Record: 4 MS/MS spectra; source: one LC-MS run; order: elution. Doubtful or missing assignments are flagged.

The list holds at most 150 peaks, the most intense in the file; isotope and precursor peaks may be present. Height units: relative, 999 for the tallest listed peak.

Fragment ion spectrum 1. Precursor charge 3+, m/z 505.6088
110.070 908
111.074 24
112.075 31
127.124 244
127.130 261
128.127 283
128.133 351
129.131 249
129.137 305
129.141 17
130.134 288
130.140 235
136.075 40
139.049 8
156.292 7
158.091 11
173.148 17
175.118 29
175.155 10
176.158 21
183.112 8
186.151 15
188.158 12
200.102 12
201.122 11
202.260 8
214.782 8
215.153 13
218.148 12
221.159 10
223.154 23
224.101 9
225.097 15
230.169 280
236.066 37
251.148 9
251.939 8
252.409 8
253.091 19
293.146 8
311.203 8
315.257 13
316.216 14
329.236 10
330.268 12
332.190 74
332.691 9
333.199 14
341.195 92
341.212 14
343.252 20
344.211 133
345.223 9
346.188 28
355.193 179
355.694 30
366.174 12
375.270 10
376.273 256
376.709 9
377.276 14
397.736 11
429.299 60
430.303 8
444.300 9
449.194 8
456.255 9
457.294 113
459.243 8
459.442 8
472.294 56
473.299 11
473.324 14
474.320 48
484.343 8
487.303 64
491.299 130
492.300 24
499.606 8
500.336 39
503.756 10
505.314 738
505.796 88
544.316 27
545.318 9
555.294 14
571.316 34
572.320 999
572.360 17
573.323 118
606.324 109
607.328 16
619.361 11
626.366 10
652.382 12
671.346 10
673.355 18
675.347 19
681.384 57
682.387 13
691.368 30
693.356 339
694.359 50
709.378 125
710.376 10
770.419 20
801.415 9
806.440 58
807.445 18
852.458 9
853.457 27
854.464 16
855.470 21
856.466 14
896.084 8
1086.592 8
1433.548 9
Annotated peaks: 572.32 = b3, 110.07 = immonium H, 128.13 = reporter ion, 693.36 = y4, 129.14 = reporter ion, 130.13 = reporter ion, 128.13 = reporter ion, 230.17 = tag ion, 127.13 = reporter ion, 376.27 = y1, 129.13 = reporter ion, 127.12 = reporter ion, 130.14 = reporter ion, 355.19 = b4++, 344.21 = b1, 491.30 = y2, 709.38 = b4, 573.32 = b3 isotope, 457.29 = b2, 606.32 = y3, 429.30 = a2, 806.44 = y5, 681.38 = a4, 694.36 = y4 isotope, 691.37 = b4-H2O, 355.69 = b4++ isotope, 346.19 = b4-H2O++, 111.07 = immonium H isotope, 492.30 = y2 isotope, 223.15 = HL-CO internal, 675.35 = y4-H2O, 253.09 = DH internal, 807.45 = y5 isotope, 129.14 = reporter ion, 607.33 = y3 isotope, 225.10 = DH-CO internal, 377.28 = y1 isotope, 555.29 = b3-NH3, 316.22 = a1, 682.39 = a4 isotope, 366.17 = IDH internal, 201.12 = LS internal, 710.38 = b4 isotope, 503.76 = b7-H2O++, 251.15 = HL internal, 183.11 = LS-H2O internal, 430.30 = a2 isotope, 499.61 = p-H2O+++
Proposed peptide: (tmt)-NIDHLSDDK(tmt) [99%]

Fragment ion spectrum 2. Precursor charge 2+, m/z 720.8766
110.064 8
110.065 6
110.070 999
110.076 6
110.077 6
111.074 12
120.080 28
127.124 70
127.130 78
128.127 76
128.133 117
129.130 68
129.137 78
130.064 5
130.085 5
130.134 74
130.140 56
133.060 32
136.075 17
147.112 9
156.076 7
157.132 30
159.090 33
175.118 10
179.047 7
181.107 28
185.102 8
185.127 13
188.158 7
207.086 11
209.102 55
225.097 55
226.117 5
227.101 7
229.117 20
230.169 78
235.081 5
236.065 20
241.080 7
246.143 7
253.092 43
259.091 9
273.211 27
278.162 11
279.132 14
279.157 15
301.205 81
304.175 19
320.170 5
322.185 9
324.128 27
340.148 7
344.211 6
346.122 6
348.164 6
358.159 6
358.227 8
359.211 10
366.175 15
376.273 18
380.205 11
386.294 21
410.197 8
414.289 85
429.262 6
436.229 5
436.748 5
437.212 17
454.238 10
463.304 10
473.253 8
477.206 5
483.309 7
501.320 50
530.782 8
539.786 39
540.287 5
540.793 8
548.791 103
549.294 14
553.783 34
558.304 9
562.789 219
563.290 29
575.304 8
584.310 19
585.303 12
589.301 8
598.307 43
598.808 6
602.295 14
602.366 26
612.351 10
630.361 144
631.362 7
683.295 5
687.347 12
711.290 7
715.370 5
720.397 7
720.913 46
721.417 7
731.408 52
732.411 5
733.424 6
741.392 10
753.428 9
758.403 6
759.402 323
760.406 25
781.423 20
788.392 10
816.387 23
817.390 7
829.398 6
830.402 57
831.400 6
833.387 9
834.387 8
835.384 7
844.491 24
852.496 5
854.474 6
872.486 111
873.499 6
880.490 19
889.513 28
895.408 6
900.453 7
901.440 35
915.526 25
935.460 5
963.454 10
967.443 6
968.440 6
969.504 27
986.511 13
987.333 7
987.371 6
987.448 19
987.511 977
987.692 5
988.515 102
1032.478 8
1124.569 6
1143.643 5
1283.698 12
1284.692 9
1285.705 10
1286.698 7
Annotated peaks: 110.07 = immonium H, 987.51 = b7, 759.40 = b5, 562.79 = b8++, 630.36 = b4, 128.13 = reporter ion, 872.49 = b6, 988.52 = b7 isotope, 414.29 = b2, 301.21 = b1, 230.17 = tag ion, 129.14 = reporter ion, 127.13 = reporter ion, 128.13 = reporter ion, 130.13 = reporter ion, 127.12 = reporter ion, 129.13 = reporter ion, 130.14 = reporter ion, 209.10 = HA internal, 225.10 = DH-CO internal, 731.41 = a5, 501.32 = b3, 253.09 = DH internal, 598.31 = b9++, 553.78 = b8-H2O++, 133.06 = y1, 157.13 = AL-CO internal, 563.29 = b8++ isotope, 181.11 = HA-CO internal, 969.50 = b7-H2O, 273.21 = a1, 324.13 = DHA internal, 602.37 = a4, 760.41 = b5 isotope, 844.49 = a6, 386.29 = a2, 229.12 = y2-NH3, 437.21 = y4-NH3, 366.18 = LDH internal, 185.13 = AL internal, 111.07 = immonium H isotope, 612.35 = b4-H2O, 454.24 = y4, 741.39 = b5-H2O, 322.19 = HAL internal, 259.09 = EE internal, 589.30 = b9-H2O++, 340.15 = ELD-H2O internal, 483.31 = b3-H2O, 246.14 = y2, 631.36 = b4 isotope, 241.08 = EE-H2O internal, 346.12 = SEE internal, 1124.57 = b8, 358.16 = ELD internal, 854.47 = b6-H2O, 598.81 = b9++ isotope, 732.41 = a5 isotope, 436.23 = y4-H2O
Proposed peptide: (tmt)-AISEELDHALN [99%]

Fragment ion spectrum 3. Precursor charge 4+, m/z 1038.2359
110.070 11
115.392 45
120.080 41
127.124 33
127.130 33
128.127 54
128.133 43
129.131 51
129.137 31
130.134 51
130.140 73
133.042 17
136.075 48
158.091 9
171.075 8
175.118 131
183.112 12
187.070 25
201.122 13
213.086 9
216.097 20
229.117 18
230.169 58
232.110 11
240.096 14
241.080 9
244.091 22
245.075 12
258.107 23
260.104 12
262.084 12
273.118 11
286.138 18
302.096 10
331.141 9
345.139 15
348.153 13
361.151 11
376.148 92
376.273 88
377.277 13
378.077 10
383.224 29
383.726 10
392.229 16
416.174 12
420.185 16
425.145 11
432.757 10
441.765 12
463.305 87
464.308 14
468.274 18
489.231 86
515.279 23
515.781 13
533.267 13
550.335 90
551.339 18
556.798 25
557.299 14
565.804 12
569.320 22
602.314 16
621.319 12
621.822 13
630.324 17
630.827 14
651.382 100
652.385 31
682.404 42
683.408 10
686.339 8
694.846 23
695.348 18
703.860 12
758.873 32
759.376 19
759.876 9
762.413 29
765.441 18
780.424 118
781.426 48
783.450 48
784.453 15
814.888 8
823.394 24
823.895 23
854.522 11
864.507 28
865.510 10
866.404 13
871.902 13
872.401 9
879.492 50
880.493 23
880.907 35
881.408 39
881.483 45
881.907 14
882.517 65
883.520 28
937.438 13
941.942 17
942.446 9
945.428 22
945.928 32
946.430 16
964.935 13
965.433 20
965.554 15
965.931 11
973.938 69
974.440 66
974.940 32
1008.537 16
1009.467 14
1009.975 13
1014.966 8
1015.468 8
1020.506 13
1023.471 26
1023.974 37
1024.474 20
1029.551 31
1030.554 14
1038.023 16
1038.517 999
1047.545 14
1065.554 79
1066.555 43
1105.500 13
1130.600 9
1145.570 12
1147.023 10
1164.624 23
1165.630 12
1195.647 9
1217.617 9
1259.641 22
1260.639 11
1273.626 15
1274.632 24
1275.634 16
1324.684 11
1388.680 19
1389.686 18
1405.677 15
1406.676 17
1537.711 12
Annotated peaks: 780.42 = y5, 651.38 = y4, 550.34 = y3, 376.27 = y1, 463.31 = y2, 1065.55 = y8, 130.14 = reporter ion, 973.94 = b15++, 974.44 = b15++ isotope, 882.52 = b6, 230.17 = tag ion, 128.13 = reporter ion, 129.13 = reporter ion, 130.13 = reporter ion, 879.49 = y6, 136.08 = immonium Y, 783.45 = b5, 781.43 = y5 isotope, 1066.56 = y8 isotope, 128.13 = reporter ion, 682.40 = b4, 881.41 = b13++ isotope, 1023.97 = b16++ isotope, 880.91 = b13++, 127.12 = reporter ion, 127.13 = reporter ion, 945.93 = b14++ isotope, 758.87 = b11++, 974.94 = b15++ 2nd isotope, 129.14 = reporter ion, 1029.55 = b7, 652.39 = y4 isotope, 762.41 = y5-H2O, 383.22 = b5-H2O++, 864.51 = b6-H2O, 883.52 = b6 isotope, 1023.47 = b16++, 556.80 = b8-H2O++, 187.07 = EG internal, 823.39 = b12++, 694.85 = b10++, 515.28 = b7++, 880.49 = y6 isotope, 823.90 = b12++ isotope, 258.11 = EQ internal, 1164.62 = y9, 945.43 = b14++, 569.32 = b3, 1259.64 = b9, 965.43 = b15-NH3++, 1024.47 = b16++ 2nd isotope, 759.38 = b11++ isotope, 1388.68 = b10, 551.34 = y3 isotope, 695.35 = b10++ isotope, 229.12 = EV internal, 765.44 = b5-H2O, 468.27 = b2, 1389.69 = b10 isotope, 286.14 = EGV internal, 133.04 = immonium C(cam), 630.32 = b9++, 392.23 = b5++, 1008.54 = y7, 946.43 = b14++ 2nd isotope, 784.45 = b5 isotope, 965.55 = b7-CH4SO, 1030.55 = b7 isotope, 240.10 = EQ-H2O internal, 881.91 = b13++ 2nd isotope, 557.30 = b8-H2O++ isotope, 464.31 = y2 isotope, 630.83 = b9++ isotope, 1047.55 = y8-H2O, 201.12 = TV internal, 515.78 = b7++ isotope, 871.90 = b13-H2O++, 621.82 = b9-H2O++ isotope, 964.94 = b15-H2O++, 377.28 = y1 isotope, 260.10 = C(cam)V internal, 262.08 = TC(cam) internal, 1165.63 = y9 isotope, 245.08 = ED internal, 441.77 = b6++, 183.11 = TV-H2O internal, 565.80 = b8++, 621.32 = b9-H2O++, 110.07 = immonium H, 965.93 = b15-NH3++ isotope, 232.11 = C(cam)V-CO internal, 361.15 = TC(cam)V internal, 1260.64 = b9 isotope, 854.52 = a6, 425.15 = YTC(cam) internal, 1324.68 = b10-CH4SO, 683.41 = b4 isotope, 432.76 = b6-H2O++, 383.73 = b5-H2O++ isotope, 865.51 = b6-H2O isotope, 302.10 = DEG internal, 1147.02 = b18-NH3++, 331.14 = C(cam)VA internal, 759.88 = b11++ 2nd isotope, 872.40 = b13-H2O++ isotope, 1130.60 = b8, 1195.65 = b9-CH4SO, 814.89 = b12-NH3++
Proposed peptide: (tmt)-THTLTVM(ox)TEEQEDEGVYTC(cam)VATN(deam)EVGEVETSSK(tmt) as its M+1 isotope [60%] or (tmt)-THTLTVM(ox)TEEQEDEGVYTC(cam)VATNEVGEVETSSK(tmt) as its M+2 isotope [25%]
A deamidated peptide is hard to tell from a heavier isotope of the unmodified one.

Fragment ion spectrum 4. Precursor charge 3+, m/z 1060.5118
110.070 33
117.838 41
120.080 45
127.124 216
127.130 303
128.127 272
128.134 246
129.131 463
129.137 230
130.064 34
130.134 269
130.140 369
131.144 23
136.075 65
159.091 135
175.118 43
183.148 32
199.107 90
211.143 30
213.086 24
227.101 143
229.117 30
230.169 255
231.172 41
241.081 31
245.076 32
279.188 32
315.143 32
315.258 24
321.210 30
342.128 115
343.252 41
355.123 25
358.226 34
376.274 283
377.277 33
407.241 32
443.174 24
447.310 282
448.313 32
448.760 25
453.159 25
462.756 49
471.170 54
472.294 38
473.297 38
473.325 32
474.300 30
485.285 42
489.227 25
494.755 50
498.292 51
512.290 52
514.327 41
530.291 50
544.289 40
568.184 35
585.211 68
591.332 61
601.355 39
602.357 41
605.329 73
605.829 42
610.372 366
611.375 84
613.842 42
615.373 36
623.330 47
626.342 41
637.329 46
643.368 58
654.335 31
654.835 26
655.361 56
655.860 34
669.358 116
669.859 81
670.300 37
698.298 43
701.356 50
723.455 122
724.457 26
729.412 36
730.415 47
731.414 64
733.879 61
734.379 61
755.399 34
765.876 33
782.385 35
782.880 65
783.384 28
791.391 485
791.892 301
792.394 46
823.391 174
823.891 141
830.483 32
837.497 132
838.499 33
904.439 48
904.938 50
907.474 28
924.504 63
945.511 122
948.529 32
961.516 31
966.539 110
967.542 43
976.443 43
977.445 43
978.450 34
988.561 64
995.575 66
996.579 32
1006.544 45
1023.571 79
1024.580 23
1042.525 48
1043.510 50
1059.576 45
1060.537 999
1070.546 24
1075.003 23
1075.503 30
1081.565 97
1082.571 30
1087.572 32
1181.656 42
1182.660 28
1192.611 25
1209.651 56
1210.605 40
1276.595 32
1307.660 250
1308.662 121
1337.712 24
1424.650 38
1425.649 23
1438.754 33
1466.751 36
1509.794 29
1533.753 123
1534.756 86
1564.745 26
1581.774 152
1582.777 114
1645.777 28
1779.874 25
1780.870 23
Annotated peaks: 129.13 = reporter ion, 130.14 = reporter ion, 610.37 = y3, 127.13 = reporter ion, 376.27 = y1, 447.31 = y2, 128.13 = reporter ion, 130.13 = reporter ion, 230.17 = tag ion, 1307.66 = y9, 128.13 = reporter ion, 129.14 = reporter ion, 127.12 = reporter ion, 823.39 = b11++, 1581.77 = b11-CH4SO, 227.10 = EP internal, 823.89 = b11++ isotope, 159.09 = immonium W, 837.50 = y5, 1533.75 = y11, 723.46 = y4, 1308.66 = y9 isotope, 342.13 = EDP internal, 1582.78 = b11-CH4SO isotope, 966.54 = y6, 1081.57 = y7, 199.11 = PT internal, 1534.76 = y11 isotope, 611.38 = y3 isotope, 1023.57 = b7-CH4SO, 585.21 = PEDEN internal, 136.08 = immonium Y, 924.50 = b6-CH4SO, 643.37 = b3, 1209.65 = b8-CH4SO, 471.17 = EDPE internal, 494.76 = b6++, 701.36 = b9++, 637.33 = b8++, 1059.58 = a7, 976.44 = b14-NH3++, 698.30 = PEDENL internal, 967.54 = y6 isotope, 514.33 = b2, 626.34 = b3-NH3, 231.17 = tag ion isotope, 544.29 = b7++, 1210.61 = y8, 1466.75 = b10-CH4SO, 615.37 = a3, 358.23 = b1, 838.50 = y5 isotope, 377.28 = y1 isotope, 765.88 = b10++, 245.08 = ED internal, 448.31 = y2 isotope, 1087.57 = b7, 315.14 = WQ internal, 948.53 = y6-H2O, 654.34 = y9++, 1082.57 = y7 isotope, 1645.78 = b11, 724.46 = y4 isotope, 654.84 = y9++ isotope, 213.09 = DP internal, 1070.55 = b7-NH3, 1337.71 = b9-CH4SO, 1024.58 = b7-CH4SO isotope, 131.14 = reporter ion
Proposed peptide: (tmt)-QREPTM(ox)VWQEDPEPEDENLYAK(tmt) as its M+1 isotope [95%]

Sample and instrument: Digestion enzyme: trypsin. The spectra were recorded with HCD fragmentation.